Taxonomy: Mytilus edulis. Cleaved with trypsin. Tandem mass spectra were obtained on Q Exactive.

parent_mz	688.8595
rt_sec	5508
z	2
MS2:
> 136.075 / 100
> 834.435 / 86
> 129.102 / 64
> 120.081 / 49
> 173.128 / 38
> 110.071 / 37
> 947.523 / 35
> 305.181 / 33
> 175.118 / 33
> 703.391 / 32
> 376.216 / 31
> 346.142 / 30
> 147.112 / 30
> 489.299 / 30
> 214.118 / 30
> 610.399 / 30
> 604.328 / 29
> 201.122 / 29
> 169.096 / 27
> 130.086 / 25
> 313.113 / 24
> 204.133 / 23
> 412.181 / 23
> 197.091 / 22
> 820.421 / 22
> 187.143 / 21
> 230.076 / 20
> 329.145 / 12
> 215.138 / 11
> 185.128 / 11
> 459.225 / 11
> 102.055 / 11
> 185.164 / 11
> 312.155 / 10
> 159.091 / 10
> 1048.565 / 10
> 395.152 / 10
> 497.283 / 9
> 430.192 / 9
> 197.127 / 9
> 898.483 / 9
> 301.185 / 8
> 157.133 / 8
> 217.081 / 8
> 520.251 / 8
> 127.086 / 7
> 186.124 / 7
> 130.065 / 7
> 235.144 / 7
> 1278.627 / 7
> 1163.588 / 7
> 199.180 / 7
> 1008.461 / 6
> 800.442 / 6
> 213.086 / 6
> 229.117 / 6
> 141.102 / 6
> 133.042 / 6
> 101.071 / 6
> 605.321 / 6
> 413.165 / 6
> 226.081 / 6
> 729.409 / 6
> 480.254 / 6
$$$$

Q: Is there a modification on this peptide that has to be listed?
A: None to report.

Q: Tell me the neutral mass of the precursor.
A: From (m/z − 1.00728) × 2 we get 1375.704 Da.

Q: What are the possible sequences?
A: VNDTIMVDIATGK
Reliability: almost certain
Not ruled out: none found

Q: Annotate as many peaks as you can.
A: y1 = 147.112, y2 = 204.133, y3 = 305.181, y4 = 376.216, y5 = 489.299, y6 = 604.328, y7 = 703.391, y8 = 834.435, y9 = 947.523, y10 = 1048.565, y11 = 1163.588, b2 = 214.118, b3 = 329.145, b4 = 430.192, y1-H2O = 129.102, y1-NH3 = 130.086, b2-NH3 = 197.091, b4-H2O = 412.181, b4-NH3 = 413.165, a2 = 186.124, internal MVD = 346.142, internal IMVD = 459.225

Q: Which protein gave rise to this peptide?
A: 40S ribosomal protein S4 (MEDL_13267, A0A8S3QPG8), residues 157 to 169; it is shared, with other genes numbering 1.